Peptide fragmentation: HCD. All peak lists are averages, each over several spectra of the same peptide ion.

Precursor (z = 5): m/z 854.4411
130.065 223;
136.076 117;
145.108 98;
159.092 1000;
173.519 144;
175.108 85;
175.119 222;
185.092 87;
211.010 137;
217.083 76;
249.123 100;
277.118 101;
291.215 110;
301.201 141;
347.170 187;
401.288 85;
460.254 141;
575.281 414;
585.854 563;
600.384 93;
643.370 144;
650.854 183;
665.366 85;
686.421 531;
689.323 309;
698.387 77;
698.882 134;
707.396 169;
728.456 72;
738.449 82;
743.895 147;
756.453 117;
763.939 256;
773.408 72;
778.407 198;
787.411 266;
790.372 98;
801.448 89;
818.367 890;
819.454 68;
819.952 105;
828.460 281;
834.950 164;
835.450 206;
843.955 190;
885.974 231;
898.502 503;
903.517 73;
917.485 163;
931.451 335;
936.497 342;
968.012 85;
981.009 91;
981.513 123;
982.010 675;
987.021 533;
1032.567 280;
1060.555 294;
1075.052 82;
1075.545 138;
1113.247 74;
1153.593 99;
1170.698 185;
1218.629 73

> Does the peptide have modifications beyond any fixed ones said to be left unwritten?
Yes, it carries an iTRAQ 4-plex tag on the N-terminus, an iTRAQ 4-plex tag on K9 and an iTRAQ 4-plex tag on K24.

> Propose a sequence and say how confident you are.
[+144.1021]-SDLDNEIPK[+144.1021]WSIFEWFTTDELQDK[+144.1021]PDVGELIR (almost certain, 99%)

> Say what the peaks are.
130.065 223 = ?;
136.076 117 = ?;
145.108 98 = cleaved tag;
159.092 1000 = imm W;
173.519 144 = ?;
175.108 85 = ?;
175.119 222 = y1;
185.092 87 = ?;
211.010 137 = ?;
217.083 76 = internal-TD;
249.123 100 = internal-FT;
277.118 101 = internal-FE;
291.215 110 = ?;
301.201 141 = ?;
347.170 187 = b2;
401.288 85 = y3;
460.254 141 = b3;
575.281 414 = b4;
585.854 563 = y9^2;
600.384 93 = ?;
643.370 144 = y10^2;
650.854 183 = b9^2;
665.366 85 = ?;
686.421 531 = y6;
689.323 309 = b5;
698.387 77 = y11-18^2;
698.882 134 = y11-17^2;
707.396 169 = y11^2;
728.456 72 = ?;
738.449 82 = ?;
743.895 147 = b10^2;
756.453 117 = internal-PK[+144.1021]WSI;
763.939 256 = y12^2;
773.408 72 = ?;
778.407 198 = b11-18^2;
787.411 266 = b11^2;
790.372 98 = a6;
801.448 89 = y7;
818.367 890 = b6;
819.454 68 = y13-18^2;
819.952 105 = y13-17^2;
828.460 281 = y13^2;
834.950 164 = b12-18^2;
835.450 206 = b12-18^2+i;
843.955 190 = b12^2;
885.974 231 = y14^2;
898.502 503 = y8;
903.517 73 = internal-PK[+144.1021]WSIF;
917.485 163 = b13^2;
931.451 335 = b7;
936.497 342 = y15^2;
968.012 85 = ?;
981.009 91 = ?;
981.513 123 = ?;
982.010 675 = b14^2;
987.021 533 = y16^2;
1032.567 280 = ?;
1060.555 294 = y17^2;
1075.052 82 = b15^2;
1075.545 138 = b15^2+i;
1113.247 74 = y25^3;
1153.593 99 = y18^2;
1170.698 185 = y9;
1218.629 73 = ?

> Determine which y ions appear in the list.
y1, y3, y6, y7, y8, y9, y10, y11, y12, y13, y14, y15, y16, y17, y18 and y25.

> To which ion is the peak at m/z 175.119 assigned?
Ion y1 is the peak at m/z 175.119: the last residue (R), charge 1+.

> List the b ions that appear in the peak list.
b2, b3, b4, b5, b6, b7, b9, b10, b11, b12, b13, b14 and b15.